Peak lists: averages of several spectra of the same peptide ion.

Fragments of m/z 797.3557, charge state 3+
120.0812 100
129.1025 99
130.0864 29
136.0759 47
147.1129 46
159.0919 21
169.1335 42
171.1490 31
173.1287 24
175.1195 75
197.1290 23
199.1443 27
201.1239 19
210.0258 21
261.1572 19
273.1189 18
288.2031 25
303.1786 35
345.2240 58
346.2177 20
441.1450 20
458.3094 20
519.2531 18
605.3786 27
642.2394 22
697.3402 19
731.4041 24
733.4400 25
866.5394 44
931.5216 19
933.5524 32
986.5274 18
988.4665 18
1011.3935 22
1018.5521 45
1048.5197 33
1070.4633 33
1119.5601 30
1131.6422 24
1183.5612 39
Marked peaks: 120.0812 imm(F), 129.1025 y1-H2O, 130.0864 y1-NH3, 147.1129 y1, 1011.3935 b9, 1070.4633 y10, 1183.5612 y11
Call: MGTM[Oxidation]DPTFNPVITDDSAAFSEK
Reliability: about even, 45%
Close rivals: M[Oxidation]GTMDPTFNPVITDDSAAFSEK - less likely, 10%

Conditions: Origin (species): Escherichia coli. Fragmentation: HCD.